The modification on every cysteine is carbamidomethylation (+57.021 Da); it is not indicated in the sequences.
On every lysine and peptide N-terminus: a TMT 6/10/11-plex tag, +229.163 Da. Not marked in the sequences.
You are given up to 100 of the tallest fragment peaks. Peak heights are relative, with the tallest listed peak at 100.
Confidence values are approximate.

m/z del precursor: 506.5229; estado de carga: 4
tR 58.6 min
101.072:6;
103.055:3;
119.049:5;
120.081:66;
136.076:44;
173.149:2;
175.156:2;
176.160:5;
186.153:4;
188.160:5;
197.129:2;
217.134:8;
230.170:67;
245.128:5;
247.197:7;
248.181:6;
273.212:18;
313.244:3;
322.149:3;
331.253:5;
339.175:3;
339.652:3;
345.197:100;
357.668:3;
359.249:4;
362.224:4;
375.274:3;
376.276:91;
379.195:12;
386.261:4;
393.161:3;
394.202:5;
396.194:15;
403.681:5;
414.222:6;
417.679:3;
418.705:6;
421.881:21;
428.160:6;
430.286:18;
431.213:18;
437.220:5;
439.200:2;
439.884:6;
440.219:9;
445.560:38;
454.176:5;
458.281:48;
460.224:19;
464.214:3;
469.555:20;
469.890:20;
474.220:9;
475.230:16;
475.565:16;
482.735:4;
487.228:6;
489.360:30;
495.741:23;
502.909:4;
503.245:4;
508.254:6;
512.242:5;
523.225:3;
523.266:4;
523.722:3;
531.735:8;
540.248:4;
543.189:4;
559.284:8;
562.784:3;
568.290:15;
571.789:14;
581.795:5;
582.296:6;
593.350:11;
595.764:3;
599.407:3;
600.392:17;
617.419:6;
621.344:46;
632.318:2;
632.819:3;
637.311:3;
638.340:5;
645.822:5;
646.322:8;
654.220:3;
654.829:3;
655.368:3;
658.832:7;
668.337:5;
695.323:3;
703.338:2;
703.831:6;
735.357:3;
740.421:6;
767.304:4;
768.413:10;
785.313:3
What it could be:
  DIYFLPFQDQLK plus a potassium ion in place of a proton (+37.956 Da), site not determined (confidence 90%)
From protein: von Willebrand factor A domain-containing protein 8 (Vwa8, Q8CC88)
Protein positions: 264-275
Protein's organism: Mus musculus
Observed mass: 2022.062 Da
Assignments: y1 (376.276) | y2 (489.360) | y3 (617.419) | y6++ (523.266) | y7++ (571.789) | b1 (345.197) | b2 (458.281) | b3 (621.344) | b4 (768.413) | y1-NH3 (359.249) | y3-H2O (599.407) | y3-NH3 (600.392) | y7-H2O++ (562.784) | a2 (430.286) | a3 (593.350) | a4 (740.421) | int PF-CO (217.134) | int PF (245.128) | imm(Q) (101.072) | imm(F) (120.081) | imm(Y) (136.076) | whole tag (230.170)

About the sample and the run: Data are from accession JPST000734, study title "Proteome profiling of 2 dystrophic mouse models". This sample is of Mus musculus origin. Conditions of this sample: strain: C57BL/6 background; material: tibialis anterior muscle; health: mixed: healthy and Duchenne muscular dystrophy models; time: 80 weeks of age; multiplexed genotypes: wild type, mdx, mdx52 (3 mice each); fraction: IEF fraction 24. The protease used was trypsin. The fragmentation method was HCD, and the measurements were made on Q Exactive.